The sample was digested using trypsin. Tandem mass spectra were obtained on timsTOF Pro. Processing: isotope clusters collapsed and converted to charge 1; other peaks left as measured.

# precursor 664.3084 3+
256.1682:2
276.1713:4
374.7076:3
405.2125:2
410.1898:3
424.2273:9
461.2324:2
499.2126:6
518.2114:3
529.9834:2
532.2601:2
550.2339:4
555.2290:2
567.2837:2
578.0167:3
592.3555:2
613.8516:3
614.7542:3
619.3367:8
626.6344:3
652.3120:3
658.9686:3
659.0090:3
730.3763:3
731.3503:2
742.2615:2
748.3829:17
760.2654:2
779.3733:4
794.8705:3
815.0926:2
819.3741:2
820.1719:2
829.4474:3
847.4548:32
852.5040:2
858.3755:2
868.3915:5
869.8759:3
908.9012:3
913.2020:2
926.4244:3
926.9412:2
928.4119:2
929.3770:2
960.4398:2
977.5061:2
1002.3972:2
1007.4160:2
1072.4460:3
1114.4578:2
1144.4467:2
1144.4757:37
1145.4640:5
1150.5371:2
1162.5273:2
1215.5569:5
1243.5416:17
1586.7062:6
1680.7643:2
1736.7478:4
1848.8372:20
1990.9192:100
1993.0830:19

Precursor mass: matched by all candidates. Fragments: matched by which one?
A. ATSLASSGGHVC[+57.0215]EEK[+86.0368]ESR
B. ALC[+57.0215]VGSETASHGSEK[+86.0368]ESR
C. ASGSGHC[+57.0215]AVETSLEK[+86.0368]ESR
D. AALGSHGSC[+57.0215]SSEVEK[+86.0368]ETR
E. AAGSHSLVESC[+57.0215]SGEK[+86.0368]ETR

Candidate D, AALGSHGSC[+57.0215]SSEVEK[+86.0368]ETR. Matched b and y ions by option: 2 for A, 2 for B, 5 for C, 18 for D and 10 for E.

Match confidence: 0.90
Labelled peaks: 1990.9192 precursor, 1144.4757 b12, 847.4548 y6, 1848.8372 y16, 748.3829 y5, 1243.5416 b13, 424.2273 y6^2, 619.3367 y4, 499.2126 b11-H2O^2, 1586.7062 b15, 868.3915 y15^2, 276.1713 y2, 908.9012 b17^2, 829.4474 y6-H2O, 730.3763 y5-H2O, 731.3503 y5-NH3, 858.3755 b16^2, 405.2125 y3, 960.4398 y17^2, 256.1682 b3, 532.2601 y8^2, 1150.5371 y9, 928.4119 b10